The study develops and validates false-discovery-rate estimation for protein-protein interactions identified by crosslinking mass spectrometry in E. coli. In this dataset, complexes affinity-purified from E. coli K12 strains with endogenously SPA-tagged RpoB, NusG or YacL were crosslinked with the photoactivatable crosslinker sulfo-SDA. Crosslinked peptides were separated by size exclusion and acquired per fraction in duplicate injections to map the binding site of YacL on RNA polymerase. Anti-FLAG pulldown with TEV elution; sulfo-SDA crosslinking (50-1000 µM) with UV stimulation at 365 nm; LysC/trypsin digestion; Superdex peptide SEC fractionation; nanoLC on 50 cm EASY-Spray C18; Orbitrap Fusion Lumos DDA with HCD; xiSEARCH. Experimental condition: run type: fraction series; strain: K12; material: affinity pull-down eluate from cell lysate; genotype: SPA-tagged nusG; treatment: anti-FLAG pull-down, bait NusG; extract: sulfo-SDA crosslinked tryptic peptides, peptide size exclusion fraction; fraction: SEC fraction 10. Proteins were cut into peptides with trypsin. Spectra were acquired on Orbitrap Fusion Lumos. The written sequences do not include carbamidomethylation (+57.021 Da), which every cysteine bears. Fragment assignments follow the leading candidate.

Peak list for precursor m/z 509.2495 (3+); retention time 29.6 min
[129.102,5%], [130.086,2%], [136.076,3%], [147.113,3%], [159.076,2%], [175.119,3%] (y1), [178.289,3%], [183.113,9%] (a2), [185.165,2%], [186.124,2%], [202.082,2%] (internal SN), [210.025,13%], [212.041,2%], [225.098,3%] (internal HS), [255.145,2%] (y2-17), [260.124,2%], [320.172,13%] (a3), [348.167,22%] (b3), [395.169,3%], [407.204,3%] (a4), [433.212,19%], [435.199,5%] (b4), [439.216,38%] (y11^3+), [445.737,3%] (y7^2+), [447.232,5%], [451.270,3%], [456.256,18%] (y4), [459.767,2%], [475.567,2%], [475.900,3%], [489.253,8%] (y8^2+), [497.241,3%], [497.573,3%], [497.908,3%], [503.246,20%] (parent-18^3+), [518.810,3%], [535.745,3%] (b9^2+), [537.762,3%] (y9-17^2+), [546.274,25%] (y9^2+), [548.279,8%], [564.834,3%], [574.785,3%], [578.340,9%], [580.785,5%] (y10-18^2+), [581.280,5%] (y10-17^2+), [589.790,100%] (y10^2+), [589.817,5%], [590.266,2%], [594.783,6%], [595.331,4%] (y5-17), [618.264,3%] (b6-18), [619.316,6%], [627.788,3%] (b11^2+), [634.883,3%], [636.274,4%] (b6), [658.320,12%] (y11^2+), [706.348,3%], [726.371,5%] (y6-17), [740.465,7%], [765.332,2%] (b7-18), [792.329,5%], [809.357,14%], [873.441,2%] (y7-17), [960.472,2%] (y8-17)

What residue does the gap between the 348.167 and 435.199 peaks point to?
With a residue mass of 87.032, serine (S) matches the gap of 87.032.

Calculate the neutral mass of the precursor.
1524.727 Da; that is (m/z − 1.00728) times 3.

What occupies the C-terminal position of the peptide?
Arginine, i.e. R.

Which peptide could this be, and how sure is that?
[Gln->pyro-Glu]-QVHSNSFMRPSPR
ID confidence: 0.99